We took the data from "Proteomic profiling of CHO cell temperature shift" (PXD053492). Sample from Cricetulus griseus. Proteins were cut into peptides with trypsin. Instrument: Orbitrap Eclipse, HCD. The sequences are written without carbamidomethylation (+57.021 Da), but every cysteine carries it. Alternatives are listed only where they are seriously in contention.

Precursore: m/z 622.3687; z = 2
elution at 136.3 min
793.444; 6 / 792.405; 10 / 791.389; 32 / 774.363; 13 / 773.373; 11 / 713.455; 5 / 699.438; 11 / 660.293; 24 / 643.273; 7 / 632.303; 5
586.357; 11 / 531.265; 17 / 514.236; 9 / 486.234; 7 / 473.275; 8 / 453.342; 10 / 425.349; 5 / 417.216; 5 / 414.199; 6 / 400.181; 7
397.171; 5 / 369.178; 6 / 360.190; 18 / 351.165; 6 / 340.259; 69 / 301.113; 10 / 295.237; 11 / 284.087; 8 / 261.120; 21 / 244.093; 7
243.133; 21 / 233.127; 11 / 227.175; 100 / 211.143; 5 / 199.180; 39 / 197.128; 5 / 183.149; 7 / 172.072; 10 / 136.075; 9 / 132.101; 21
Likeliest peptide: ILLLPYVGNEL, very strong, 99%
Mods: none
Chemical formula: C60H98N12O16
Calculated mass: 1242.7224 Da
Mass error: +0.4 ppm
Explained intensity: 79%
Bond coverage: 5 of 10
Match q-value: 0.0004
Measured neutral mass: 1242.723 Da
Termini: one end was not made by the enzyme
Identified fragments:
132.101  y1 +L
791.389  y7
227.175  b2 +IL
340.259  b3 +L
453.342  b4 +L
713.455  b6 +PY
243.133  y2-H2O
414.199  y4-H2O
773.373  y7-H2O
774.363  y7-NH3
199.180  a2
425.349  a4
172.072  internal-GN
183.149  internal-LP-CO
211.143  internal-LP
233.127  internal-PY-CO
244.093  internal-NE
261.120  internal-PY
301.113  internal-GNE
360.190  internal-PYV
400.181  internal-VGNE
473.275  internal-LPYV
660.293  internal-PYVGNE
136.075  immonium Y